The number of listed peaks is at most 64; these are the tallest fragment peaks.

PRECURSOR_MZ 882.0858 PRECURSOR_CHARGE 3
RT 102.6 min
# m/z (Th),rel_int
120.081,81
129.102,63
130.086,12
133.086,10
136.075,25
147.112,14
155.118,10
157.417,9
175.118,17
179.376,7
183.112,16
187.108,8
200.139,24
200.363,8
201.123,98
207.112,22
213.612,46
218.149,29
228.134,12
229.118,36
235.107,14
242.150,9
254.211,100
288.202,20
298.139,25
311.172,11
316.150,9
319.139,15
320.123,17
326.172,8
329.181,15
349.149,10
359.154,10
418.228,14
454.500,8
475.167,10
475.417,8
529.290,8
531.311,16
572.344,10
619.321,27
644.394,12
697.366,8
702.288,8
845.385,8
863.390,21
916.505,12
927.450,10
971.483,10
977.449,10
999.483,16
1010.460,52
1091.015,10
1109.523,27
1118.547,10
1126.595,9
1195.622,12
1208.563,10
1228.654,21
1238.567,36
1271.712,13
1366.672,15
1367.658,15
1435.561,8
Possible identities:
- N[Deamidated]LSFNITEDELKEVFEDAMEIR as its M+1 isotope | 0.80
- N[Deamidated]LSFN[Deamidated]ITEDELKEVFEDAMEIR | 0.10
Protein's organism: Mus musculus
Peaks accounted for (best match):
ion	m/z
imm. F	120.081
y1	175.118
a2	201.123
b2	229.118
y2	288.202
b3-H2O	298.139
NIT-H2O internal	311.172
b3	316.150
NIT internal	329.181
SFN internal	349.149
TEDE internal	475.167
y5	619.321
y7-H2O	845.385
y7	863.390
y16^2	977.449
y8	1010.460
y18^2	1091.015
y9	1109.523
y10	1238.567
y11	1366.672

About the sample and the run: Sampled organism(s): Mus musculus. Experimental condition: strain: Fh1fl/fl cell line; material: cells; genotype: wild type (Fh1 floxed); time: 48 hours culture; extract: RIME immunoprecipitation, on-bead tryptic digest. The peptides result from digestion with trypsin. Spectra were acquired by HCD fragmentation; the instrument was Q Exactive HF.